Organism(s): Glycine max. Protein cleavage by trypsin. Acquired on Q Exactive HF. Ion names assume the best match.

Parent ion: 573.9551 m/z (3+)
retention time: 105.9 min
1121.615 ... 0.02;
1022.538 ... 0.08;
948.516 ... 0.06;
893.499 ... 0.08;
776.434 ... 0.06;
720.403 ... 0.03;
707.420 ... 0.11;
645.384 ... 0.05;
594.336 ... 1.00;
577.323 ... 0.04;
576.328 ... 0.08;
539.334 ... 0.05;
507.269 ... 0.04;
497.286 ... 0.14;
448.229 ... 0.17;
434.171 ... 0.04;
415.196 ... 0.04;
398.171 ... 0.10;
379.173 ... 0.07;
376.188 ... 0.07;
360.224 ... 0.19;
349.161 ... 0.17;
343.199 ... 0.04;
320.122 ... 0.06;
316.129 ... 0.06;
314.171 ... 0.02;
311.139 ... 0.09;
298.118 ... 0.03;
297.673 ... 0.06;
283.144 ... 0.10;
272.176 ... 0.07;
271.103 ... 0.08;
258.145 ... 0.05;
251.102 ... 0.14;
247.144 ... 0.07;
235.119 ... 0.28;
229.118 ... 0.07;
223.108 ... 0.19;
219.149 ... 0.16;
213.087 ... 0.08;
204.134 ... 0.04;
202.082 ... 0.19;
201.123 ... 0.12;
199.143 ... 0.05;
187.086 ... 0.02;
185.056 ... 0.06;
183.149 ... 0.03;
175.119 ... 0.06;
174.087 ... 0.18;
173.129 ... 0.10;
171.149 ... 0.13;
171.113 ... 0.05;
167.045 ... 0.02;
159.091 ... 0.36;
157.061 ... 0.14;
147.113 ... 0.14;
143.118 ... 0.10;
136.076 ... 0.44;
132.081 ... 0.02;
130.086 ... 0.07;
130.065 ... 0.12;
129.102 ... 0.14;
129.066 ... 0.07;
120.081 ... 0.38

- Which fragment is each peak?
  120.081,F immonium
129.102,y(1)-H2O
130.086,y(1)-NH3
136.076,Y immonium
147.113,y(1)
159.091,W immonium
174.087,a(2)
185.056,b(2)-NH3
201.123,VE-CO internal
202.082,b(2)
219.149,FV-CO internal
223.108,SY-CO internal
229.118,VE internal
235.119,PH internal
247.144,FV internal
251.102,SY internal
271.103,b(3)-H2O
283.144,YF-CO internal
297.673,y(5) 2+
298.118,EW-H2O internal
311.139,YF internal
316.129,EW internal
343.199,y(3)-NH3
349.161,PHN internal
360.224,y(3)
376.188,FVE internal
398.171,SYF internal
415.196,VEW internal
434.171,b(4)-H2O
448.229,PHNV internal
497.286,y(4)
594.336,y(5)
707.420,y(6)
893.499,y(7)
1022.538,y(8)
1121.615,y(9)

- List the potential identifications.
  NSSYFVEWIPHNVK
Match probability: 99%
Not ruled out: none close

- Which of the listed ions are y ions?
  y1, y3, y4, y5, y6, y7, y8 and y9.

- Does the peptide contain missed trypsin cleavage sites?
  No.